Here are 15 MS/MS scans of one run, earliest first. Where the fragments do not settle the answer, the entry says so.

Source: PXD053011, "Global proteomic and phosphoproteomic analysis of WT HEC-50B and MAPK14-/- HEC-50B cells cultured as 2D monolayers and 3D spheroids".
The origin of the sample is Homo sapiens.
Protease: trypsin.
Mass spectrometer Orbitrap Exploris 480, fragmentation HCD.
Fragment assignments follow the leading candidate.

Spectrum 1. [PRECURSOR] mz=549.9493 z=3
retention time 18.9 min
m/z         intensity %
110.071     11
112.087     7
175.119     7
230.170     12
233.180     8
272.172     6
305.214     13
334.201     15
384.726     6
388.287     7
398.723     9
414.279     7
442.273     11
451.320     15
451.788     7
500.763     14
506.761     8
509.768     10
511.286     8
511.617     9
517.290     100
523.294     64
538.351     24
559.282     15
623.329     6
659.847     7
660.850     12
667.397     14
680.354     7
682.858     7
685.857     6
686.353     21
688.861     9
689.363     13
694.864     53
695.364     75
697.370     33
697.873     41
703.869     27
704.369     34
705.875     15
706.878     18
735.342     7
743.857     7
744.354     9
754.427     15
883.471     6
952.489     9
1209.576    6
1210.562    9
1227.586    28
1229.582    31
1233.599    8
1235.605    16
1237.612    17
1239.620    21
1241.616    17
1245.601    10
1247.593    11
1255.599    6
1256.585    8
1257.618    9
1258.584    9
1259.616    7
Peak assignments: 110.071 -> H immonium, 112.087 -> R-NH3 immonium, 305.214 -> whole tag, 334.201 -> y3^2, 398.723 -> b4-H3PO4^2, 414.279 -> a1, 442.273 -> b1, 451.320 -> y1, 506.761 -> b6-H3PO4^2, 517.290 -> prec-H3PO4^3, 538.351 -> y2, 667.397 -> y3, 754.427 -> y4, 883.471 -> y5, 952.489 -> y6-H3PO4
Rank 1: (tmtpro)-HRS(ph)ESESK(tmtpro)
Assignment confidence: 98%
Share of listed intensity explained: 25%
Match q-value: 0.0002
Taxon: Homo sapiens
Order taken from the database: R2-S3

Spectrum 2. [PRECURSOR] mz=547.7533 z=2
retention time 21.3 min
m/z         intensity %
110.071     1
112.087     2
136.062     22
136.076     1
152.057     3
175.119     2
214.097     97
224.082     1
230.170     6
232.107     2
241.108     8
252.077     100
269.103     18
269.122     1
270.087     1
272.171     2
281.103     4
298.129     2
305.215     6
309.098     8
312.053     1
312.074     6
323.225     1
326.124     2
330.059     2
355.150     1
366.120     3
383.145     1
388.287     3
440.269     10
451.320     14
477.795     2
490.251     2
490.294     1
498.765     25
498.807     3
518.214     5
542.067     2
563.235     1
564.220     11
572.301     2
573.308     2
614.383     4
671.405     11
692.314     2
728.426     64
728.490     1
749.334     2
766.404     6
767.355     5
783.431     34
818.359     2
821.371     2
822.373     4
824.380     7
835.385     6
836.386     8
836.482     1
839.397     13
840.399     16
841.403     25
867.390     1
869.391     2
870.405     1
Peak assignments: 112.087 -> R-NH3 immonium, 175.119 -> y1, 269.122 -> b2-NH3, 272.171 -> y2, 440.269 -> y4-H3PO4, 498.765 -> prec-H3PO4^2
Rank 1: (ac)-SRPSSVS(ph)PR
Assignment confidence: 75%
Next best: (ac)-S(ph)RPSSVSPR (confidence 5%); something else (confidence 20%)
The doubt is over which residue is modified.
Taxon: Homo sapiens

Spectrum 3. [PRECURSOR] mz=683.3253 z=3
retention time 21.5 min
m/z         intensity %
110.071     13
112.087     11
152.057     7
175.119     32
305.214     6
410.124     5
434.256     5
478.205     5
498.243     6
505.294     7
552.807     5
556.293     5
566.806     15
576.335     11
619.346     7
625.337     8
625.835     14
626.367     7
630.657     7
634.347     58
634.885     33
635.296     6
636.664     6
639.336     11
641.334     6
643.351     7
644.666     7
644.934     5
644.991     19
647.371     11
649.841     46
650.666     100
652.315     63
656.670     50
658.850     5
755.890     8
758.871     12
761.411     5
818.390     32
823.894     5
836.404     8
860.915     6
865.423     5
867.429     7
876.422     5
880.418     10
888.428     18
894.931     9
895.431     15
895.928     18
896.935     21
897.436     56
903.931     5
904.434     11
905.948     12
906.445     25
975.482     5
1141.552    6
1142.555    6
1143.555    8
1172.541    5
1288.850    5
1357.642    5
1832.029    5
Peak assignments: 110.071 -> H immonium, 112.087 -> R-NH3 immonium, 175.119 -> y1, 305.214 -> whole tag, 434.256 -> b1, 478.205 -> internal-PGGHE, 498.243 -> y4, 505.294 -> b2, 566.806 -> b8^2, 576.335 -> b3, 635.296 -> y6-NH3, 647.371 -> b4, 649.841 -> b10-H3PO4^2, 650.666 -> prec-H3PO4^3, 652.315 -> y6, 758.871 -> y15-H3PO4^2, 761.411 -> b5, 818.390 -> y8-H3PO4
Rank 1: (tmtpro)-EAAANTNRPS(ph)PGGHER
Assignment confidence: 98%
Share of listed intensity explained: 41%
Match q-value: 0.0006
Taxon: Homo sapiens
Order taken from the database: T6-R8, P9-S10, P11-G12, G13-E15

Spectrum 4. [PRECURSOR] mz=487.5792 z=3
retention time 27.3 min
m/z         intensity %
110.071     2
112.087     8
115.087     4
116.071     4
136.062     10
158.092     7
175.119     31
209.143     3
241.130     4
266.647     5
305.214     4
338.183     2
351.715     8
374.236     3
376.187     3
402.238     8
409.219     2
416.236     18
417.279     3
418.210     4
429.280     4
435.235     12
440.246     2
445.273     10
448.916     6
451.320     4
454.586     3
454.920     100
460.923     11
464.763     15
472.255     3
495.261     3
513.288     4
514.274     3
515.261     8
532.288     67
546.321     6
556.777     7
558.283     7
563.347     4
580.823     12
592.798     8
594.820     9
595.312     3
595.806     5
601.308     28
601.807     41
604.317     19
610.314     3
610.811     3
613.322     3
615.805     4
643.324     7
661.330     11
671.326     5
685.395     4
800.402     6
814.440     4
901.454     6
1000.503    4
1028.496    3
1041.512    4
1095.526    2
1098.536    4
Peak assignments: 112.087 -> R-NH3 immonium, 158.092 -> y1-NH3, 175.119 -> y1, 266.647 -> y4^2, 305.214 -> whole tag, 338.183 -> y2, 351.715 -> b4-H3PO4^2, 409.219 -> y6^2, 416.236 -> b5-H3PO4^2, 418.210 -> y3-NH3, 435.235 -> y3, 445.273 -> b2-H3PO4, 454.920 -> prec-H3PO4^3, 464.763 -> b6-H3PO4^2, 495.261 -> y8^2, 513.288 -> b7-H3PO4^2, 514.274 -> y4-H2O, 532.288 -> y4, 546.321 -> b3-H3PO4, 594.820 -> b8-H3PO4^2, 643.324 -> y5-H2O, 661.330 -> y5, 800.402 -> b4, 901.454 -> y7-NH3
Rank 1: (tmtpro)-S(ph)ATREPPYR
Assignment confidence: 99%
Share of listed intensity explained: 57%
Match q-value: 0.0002
Taxon: Homo sapiens
Order taken from the database: A2-T3

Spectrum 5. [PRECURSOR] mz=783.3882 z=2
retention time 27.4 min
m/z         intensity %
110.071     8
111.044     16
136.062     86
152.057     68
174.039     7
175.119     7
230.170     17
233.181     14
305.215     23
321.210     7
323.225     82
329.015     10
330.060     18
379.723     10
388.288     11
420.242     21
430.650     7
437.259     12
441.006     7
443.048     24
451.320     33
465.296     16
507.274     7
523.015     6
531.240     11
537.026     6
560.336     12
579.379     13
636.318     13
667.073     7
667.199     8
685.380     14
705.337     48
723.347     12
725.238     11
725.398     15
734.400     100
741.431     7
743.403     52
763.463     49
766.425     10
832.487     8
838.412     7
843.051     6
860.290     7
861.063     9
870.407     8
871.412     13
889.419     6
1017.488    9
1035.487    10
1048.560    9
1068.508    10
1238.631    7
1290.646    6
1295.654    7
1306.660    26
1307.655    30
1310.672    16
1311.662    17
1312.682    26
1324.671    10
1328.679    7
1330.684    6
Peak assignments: 305.215 -> whole tag, 420.242 -> b1, 451.320 -> y1, 507.274 -> b2, 579.379 -> y2, 636.318 -> b3, 705.337 -> b4-H3PO4, 734.400 -> prec-H3PO4^2, 763.463 -> y4, 832.487 -> y5-H3PO4, 889.419 -> b6-H3PO4, 1017.488 -> b7-H3PO4, 1048.560 -> y7-H3PO4
Rank 1: (tmtpro)-DSES(ph)PSQK(tmtpro)
Assignment confidence: 95%
Share of listed intensity explained: 29%
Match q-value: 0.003
Taxon: Homo sapiens
Order taken from the database: P5-S6

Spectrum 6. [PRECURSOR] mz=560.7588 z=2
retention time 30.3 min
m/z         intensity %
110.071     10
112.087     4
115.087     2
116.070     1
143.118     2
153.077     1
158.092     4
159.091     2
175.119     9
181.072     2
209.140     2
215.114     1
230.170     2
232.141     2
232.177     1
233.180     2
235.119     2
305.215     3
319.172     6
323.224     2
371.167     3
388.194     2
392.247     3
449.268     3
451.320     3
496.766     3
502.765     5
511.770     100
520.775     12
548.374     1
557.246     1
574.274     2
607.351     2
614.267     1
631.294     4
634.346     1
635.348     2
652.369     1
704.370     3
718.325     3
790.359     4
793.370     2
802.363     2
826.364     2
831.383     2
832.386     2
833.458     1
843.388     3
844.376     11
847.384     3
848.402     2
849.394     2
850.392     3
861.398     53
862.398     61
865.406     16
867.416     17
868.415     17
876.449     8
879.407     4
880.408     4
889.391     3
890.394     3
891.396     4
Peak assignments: 112.087 -> R-NH3 immonium, 158.092 -> y1-NH3, 159.091 -> W immonium, 175.119 -> y1, 215.114 -> y2-NH3, 232.141 -> y2, 305.215 -> whole tag, 319.172 -> y3, 388.194 -> y4-H3PO4, 392.247 -> b1, 449.268 -> b2, 511.770 -> prec-H3PO4^2, 574.274 -> y5-H3PO4, 607.351 -> a3, 631.294 -> y6-H3PO4, 635.348 -> b3, 704.370 -> b4-H3PO4
Rank 1: (tmtpro)-SGWS(ph)SGR
Assignment confidence: 98%
Share of listed intensity explained: 34%
Taxon: Homo sapiens
Order taken from the database: none

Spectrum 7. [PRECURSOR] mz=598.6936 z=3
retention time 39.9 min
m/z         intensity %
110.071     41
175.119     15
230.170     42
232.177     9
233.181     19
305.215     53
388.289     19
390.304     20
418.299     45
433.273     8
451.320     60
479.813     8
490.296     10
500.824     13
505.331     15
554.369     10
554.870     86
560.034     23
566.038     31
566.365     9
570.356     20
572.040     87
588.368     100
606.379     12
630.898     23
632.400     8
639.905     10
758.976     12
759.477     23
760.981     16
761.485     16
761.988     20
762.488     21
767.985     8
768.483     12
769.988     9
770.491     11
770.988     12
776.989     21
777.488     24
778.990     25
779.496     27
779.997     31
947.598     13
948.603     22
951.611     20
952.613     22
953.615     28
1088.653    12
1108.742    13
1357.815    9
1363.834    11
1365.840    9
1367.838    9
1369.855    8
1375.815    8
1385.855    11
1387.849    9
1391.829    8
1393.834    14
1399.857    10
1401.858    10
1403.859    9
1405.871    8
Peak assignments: 305.215 -> whole tag, 390.304 -> a1, 418.299 -> b1, 451.320 -> y1, 505.331 -> b2, 554.870 -> y4^2, 566.038 -> prec-H3PO4^3, 588.368 -> b3-H3PO4, 639.905 -> y6-H3PO4^2, 1108.742 -> y4
Rank 1: (tmtpro)-LST(ph)PQK(tmtpro)K(tmtpro)
Assignment confidence: 90%
Share of listed intensity explained: 32%
Order taken from the database: P4-K6

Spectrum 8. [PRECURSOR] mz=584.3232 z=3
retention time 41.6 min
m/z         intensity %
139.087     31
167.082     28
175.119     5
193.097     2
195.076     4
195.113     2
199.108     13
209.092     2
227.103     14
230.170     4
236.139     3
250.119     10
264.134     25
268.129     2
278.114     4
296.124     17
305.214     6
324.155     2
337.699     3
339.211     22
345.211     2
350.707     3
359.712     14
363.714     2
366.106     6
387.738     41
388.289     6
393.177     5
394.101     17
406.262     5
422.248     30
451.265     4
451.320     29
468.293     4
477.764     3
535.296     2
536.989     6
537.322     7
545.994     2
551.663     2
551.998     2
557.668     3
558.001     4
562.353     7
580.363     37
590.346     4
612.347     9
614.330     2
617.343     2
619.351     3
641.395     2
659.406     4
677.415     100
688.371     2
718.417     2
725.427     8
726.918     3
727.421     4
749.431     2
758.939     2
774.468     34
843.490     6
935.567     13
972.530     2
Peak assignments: 175.119 -> y1, 305.214 -> whole tag, 359.712 -> b4-H3PO4^2, 451.265 -> y4-NH3, 468.293 -> y4, 551.663 -> prec-H3PO4^3, 551.998 -> prec-H3PO4^3 13C, 612.347 -> y6, 718.417 -> b4-H3PO4, 725.427 -> y7, 935.567 -> y9
Rank 1: (tmtpro)-RSTS(ph)PIIGSPPVR
Assignment confidence: 80%
Next best: (tmtpro)-RS(ph)TSPIIGSPPVR (confidence 5%); something else (confidence 15%)
The doubt is over which residue is modified.
Taxon: Homo sapiens

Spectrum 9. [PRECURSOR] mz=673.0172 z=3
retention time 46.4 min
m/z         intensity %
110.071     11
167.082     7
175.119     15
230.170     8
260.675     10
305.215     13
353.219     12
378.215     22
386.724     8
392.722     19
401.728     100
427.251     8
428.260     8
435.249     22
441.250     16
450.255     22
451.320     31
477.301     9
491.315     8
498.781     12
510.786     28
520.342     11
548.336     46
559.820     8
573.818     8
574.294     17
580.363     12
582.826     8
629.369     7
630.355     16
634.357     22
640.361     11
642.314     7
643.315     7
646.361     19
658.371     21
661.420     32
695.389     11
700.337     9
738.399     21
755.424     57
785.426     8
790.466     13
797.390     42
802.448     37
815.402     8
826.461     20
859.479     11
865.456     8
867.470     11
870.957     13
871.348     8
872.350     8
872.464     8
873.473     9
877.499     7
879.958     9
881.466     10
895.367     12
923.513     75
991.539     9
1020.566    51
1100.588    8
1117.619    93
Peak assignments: 175.119 -> y1, 305.215 -> whole tag, 378.215 -> y6^2, 401.728 -> b5-H3PO4^2, 450.255 -> b6-H3PO4^2, 498.781 -> b7-H3PO4^2, 510.786 -> y9^2, 582.826 -> b9-H3PO4^2, 629.369 -> b3-NH3, 640.361 -> prec-H3PO4^3, 658.371 -> y5, 738.399 -> y6-NH3, 755.424 -> y6, 802.448 -> b5-H3PO4, 826.461 -> y7, 923.513 -> y8, 1020.566 -> y9, 1100.588 -> y10-NH3, 1117.619 -> y10
Rank 1: (tmtpro)-RGQSS(ph)PPPAPPIC(cam)LR
Assignment confidence: 90%
Next best: (tmtpro)-RGQS(ph)SPPPAPPIC(cam)LR (confidence 10%)
The doubt is over which residue is modified.
Share of listed intensity explained: 51%
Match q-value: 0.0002
Taxon: Homo sapiens
Order taken from the database: R1-S5, P11-L14

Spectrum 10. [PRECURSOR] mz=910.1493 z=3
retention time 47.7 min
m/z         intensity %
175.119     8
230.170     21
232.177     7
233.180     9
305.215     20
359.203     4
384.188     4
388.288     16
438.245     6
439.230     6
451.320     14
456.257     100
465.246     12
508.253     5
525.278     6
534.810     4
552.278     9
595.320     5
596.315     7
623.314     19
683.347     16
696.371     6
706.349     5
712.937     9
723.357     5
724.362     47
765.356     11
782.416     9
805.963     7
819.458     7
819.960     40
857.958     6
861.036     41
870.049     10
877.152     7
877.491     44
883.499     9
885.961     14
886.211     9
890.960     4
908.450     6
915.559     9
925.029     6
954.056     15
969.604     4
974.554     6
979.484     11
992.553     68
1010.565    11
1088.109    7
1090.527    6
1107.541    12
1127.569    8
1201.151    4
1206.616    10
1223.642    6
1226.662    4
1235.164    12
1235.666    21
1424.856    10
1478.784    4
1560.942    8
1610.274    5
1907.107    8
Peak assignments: 175.119 -> y1, 305.215 -> whole tag, 359.203 -> y3, 384.188 -> internal-PSAQ, 438.245 -> y4-H2O, 439.230 -> y4-NH3, 456.257 -> y4, 465.246 -> b1, 525.278 -> y5-H3PO4, 552.278 -> b2, 595.320 -> a3, 596.315 -> y6-H3PO4, 623.314 -> b3, 683.347 -> y7-H3PO4, 696.371 -> a4, 706.349 -> b4-H2O, 712.937 -> y11-H3PO4^2, 724.362 -> b4, 782.416 -> y8-H3PO4, 819.960 -> b10^2, 877.491 -> prec-H3PO4^3, 908.450 -> b6, 915.559 -> internal-PSAQVK(tmtpro), 925.029 -> b12^2, 954.056 -> y16-H3PO4^2, 974.554 -> b13^2, 979.484 -> b7, 992.553 -> y10-H3PO4, 1088.109 -> b16-H3PO4^2, 1090.527 -> y10, 1107.541 -> b8, 1206.616 -> b9, 1424.856 -> y11-H3PO4, 1907.107 -> y16-H3PO4
Rank 1: (tmtpro)-C(cam)SATPSAQVK(tmtpro)PIVSAS(ph)PPSR
Assignment confidence: 99%
Share of listed intensity explained: 66%
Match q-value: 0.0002
Taxon: Homo sapiens
Order taken from the database: P5-S6, P11-I12, S14-S16, P18-S19

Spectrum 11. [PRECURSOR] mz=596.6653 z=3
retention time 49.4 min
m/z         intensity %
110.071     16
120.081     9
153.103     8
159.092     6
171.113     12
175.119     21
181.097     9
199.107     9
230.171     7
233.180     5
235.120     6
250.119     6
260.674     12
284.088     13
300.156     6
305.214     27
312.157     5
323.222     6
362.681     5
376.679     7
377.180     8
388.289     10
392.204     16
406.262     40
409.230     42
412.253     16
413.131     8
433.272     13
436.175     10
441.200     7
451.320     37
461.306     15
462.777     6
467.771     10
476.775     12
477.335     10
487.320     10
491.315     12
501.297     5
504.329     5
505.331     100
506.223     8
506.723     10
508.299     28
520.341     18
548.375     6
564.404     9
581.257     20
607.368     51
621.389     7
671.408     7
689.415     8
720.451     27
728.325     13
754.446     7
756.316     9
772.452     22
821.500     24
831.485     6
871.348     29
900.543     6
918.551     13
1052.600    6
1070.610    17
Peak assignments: 110.071 -> H immonium, 171.113 -> internal-PT-CO, 175.119 -> y1, 181.097 -> internal-PT-H2O, 199.107 -> internal-PT, 235.120 -> internal-PH, 305.214 -> whole tag, 392.204 -> y3-NH3, 406.262 -> b1, 409.230 -> y3, 477.335 -> a2, 487.320 -> b2-H2O, 501.297 -> y9-H3PO4^2, 505.331 -> b2, 508.299 -> y4, 607.368 -> y5, 671.408 -> b4-H2O, 689.415 -> b4, 720.451 -> y6, 772.452 -> b5-H3PO4, 821.500 -> y7, 900.543 -> y8-H2O, 918.551 -> y8
Rank 1: (tmtpro)-TVPST(ph)PTLVVPHR
Assignment confidence: 98%
Share of listed intensity explained: 54%
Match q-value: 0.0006
Taxon: Homo sapiens
Order taken from the database: P3-S4, P11-H12

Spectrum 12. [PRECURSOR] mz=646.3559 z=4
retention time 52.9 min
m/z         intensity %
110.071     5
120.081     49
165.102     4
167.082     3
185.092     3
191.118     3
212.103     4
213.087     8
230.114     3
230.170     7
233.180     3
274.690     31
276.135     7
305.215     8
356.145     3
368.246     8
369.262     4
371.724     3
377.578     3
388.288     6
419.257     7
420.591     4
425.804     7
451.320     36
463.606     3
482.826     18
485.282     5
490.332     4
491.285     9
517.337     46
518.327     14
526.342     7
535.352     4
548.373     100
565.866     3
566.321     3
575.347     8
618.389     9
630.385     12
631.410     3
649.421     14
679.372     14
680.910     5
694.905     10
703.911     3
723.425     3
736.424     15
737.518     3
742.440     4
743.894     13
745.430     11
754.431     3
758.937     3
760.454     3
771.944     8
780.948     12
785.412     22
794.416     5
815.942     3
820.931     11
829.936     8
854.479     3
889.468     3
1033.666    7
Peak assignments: 120.081 -> F immonium, 212.103 -> internal-QT-H2O, 230.114 -> internal-QT, 274.690 -> y2^2, 276.135 -> internal-FQ, 305.215 -> whole tag, 356.145 -> internal-PEE, 369.262 -> b1^2, 425.804 -> b2^2, 451.320 -> y1, 482.826 -> b3^2, 517.337 -> b4-H3PO4^2, 548.373 -> y2, 565.866 -> b5-H3PO4^2, 566.321 -> b4^2, 630.385 -> b6-H3PO4^2, 631.410 -> y3-H2O, 649.421 -> y3, 679.372 -> b6^2, 694.905 -> b7-H3PO4^2, 737.518 -> b1, 743.894 -> b7^2, 745.430 -> b8-H3PO4^2, 760.454 -> y4-NH3, 780.948 -> b9-H3PO4^2, 785.412 -> b8-H2O^2, 794.416 -> b8^2, 820.931 -> b9-H2O^2, 829.936 -> b9^2, 854.479 -> b10-H3PO4^2, 1033.666 -> b4-H3PO4
Rank 1: (tmtpro)-K(tmtpro)LNS(ph)PEETAFQTPK(tmtpro)
Assignment confidence: 99%
Share of listed intensity explained: 73%
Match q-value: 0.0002
Taxon: Homo sapiens
Order taken from the database: P5-E6, F10-Q11

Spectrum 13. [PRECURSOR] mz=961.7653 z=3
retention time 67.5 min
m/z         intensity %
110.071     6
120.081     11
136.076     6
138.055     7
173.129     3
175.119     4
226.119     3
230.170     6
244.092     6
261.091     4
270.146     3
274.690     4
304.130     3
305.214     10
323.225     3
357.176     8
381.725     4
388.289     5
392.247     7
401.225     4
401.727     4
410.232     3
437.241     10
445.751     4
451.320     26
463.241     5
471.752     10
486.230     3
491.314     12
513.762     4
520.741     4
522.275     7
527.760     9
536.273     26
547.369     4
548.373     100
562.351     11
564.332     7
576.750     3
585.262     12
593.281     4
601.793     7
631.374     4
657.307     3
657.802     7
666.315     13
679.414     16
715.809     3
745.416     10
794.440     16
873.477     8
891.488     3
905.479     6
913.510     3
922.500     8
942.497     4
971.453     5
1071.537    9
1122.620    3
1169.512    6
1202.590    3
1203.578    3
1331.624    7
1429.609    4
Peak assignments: 120.081 -> F immonium, 244.092 -> internal-QD, 261.091 -> internal-EM, 274.690 -> y2^2, 305.214 -> whole tag, 357.176 -> internal-LQD, 392.247 -> b1, 451.320 -> y1, 491.314 -> b2, 548.373 -> y2, 562.351 -> b3, 631.374 -> b4-H3PO4, 679.414 -> y3, 745.416 -> b5-H3PO4, 794.440 -> y4, 873.477 -> b6-H3PO4, 905.479 -> y5-NH3, 922.500 -> y5, 971.453 -> b6, 1122.620 -> y7, 1169.512 -> b8-H3PO4, 1429.609 -> b10-H3PO4
Rank 1: (tmtpro)-SVAS(ph)NQS(ph)EMEFSSLQDMPK(tmtpro)
Assignment confidence: 99%
Share of listed intensity explained: 54%
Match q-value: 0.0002
Taxon: Homo sapiens
Order taken from the database: S4-Q6, S7-S12, S13-L14

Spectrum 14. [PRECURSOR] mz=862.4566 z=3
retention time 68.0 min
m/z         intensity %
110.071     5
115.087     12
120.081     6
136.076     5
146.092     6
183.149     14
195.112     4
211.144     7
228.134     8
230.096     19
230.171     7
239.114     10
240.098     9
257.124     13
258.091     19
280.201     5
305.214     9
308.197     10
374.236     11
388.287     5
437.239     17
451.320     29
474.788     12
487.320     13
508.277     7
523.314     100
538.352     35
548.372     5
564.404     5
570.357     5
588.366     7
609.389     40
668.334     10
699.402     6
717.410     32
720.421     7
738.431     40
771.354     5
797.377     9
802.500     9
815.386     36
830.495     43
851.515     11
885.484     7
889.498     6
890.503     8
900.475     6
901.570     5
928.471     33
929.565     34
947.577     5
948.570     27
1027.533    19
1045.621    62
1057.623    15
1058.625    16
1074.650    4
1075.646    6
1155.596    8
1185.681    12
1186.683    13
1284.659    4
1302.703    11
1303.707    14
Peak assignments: 183.149 -> internal-PI-CO, 195.112 -> internal-PP, 211.144 -> internal-PI, 228.134 -> internal-VQ, 230.096 -> internal-PC(cam)-CO, 257.124 -> internal-QQ, 258.091 -> internal-PC(cam), 305.214 -> whole tag, 308.197 -> internal-PPI, 437.239 -> internal-PPIE, 451.320 -> y1, 474.788 -> y6^2, 487.320 -> b2-H3PO4, 508.277 -> internal-PPIEA, 523.314 -> y7^2, 538.352 -> y2, 588.366 -> b3-H3PO4, 609.389 -> y3, 668.334 -> b3-H2O, 717.410 -> b4-H3PO4, 720.421 -> y4-H2O, 738.431 -> y4, 797.377 -> b4-H2O, 815.386 -> b4, 830.495 -> b5-H3PO4, 851.515 -> y5, 900.475 -> a5, 928.471 -> b5, 929.565 -> b6-H3PO4, 948.570 -> y6, 1027.533 -> b6, 1045.621 -> y7, 1057.623 -> b7-H3PO4, 1058.625 -> b7-H3PO4 13C, 1155.596 -> b7, 1185.681 -> b8-H3PO4, 1186.683 -> b8-H3PO4 13C, 1302.703 -> y9, 1303.707 -> y9 13C
Rank 1: (tmtpro)-S(ph)LTELVQQPC(cam)PPIEASK(tmtpro)
Assignment confidence: 98%
Share of listed intensity explained: 84%
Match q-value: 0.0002
Taxon: Homo sapiens
Order taken from the database: S1-E4, P9-C10

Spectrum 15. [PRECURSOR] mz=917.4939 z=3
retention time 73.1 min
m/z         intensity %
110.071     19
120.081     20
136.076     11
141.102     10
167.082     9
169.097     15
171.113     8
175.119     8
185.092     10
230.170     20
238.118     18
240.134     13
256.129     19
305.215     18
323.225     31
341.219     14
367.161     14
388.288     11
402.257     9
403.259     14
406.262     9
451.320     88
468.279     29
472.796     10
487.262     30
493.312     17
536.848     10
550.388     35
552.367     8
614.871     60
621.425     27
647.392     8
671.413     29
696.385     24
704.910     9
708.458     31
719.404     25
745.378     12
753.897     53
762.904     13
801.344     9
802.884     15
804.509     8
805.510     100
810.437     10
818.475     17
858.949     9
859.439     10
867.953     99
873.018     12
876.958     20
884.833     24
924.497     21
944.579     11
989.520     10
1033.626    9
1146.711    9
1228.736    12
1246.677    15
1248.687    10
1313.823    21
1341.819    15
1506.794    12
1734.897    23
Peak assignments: 120.081 -> F immonium, 167.082 -> internal-PS-H2O, 171.113 -> internal-AV, 185.092 -> internal-PS, 238.118 -> internal-PSA-H2O, 256.129 -> internal-PSA, 305.215 -> whole tag, 402.257 -> b4^2, 403.259 -> y5^2, 406.262 -> b1, 451.320 -> y1, 493.312 -> b6-H3PO4^2, 550.388 -> y2, 621.425 -> y3, 696.385 -> b10-H3PO4^2, 708.458 -> y4, 745.378 -> b10^2, 753.897 -> b11-H3PO4^2, 802.884 -> b11^2, 805.510 -> y5, 810.437 -> b12-H3PO4^2, 867.953 -> b13-H3PO4^2, 884.833 -> prec-H3PO4^3, 924.497 -> b14-H3PO4^2, 1033.626 -> y7, 1146.711 -> y8, 1506.794 -> b11-H3PO4, 1734.897 -> b13-H3PO4
Rank 1: (tmtpro)-TLQRLS(ph)SGFDDIDLPSAVK(tmtpro)
Assignment confidence: 90%
Next best: (tmtpro)-TLQRLSS(ph)GFDDIDLPSAVK(tmtpro) (confidence 5%)
The doubt is over which residue is modified.
Share of listed intensity explained: 56%
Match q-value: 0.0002
Taxon: Homo sapiens
Order taken from the database: L2-R4, L5-D10, D13-L14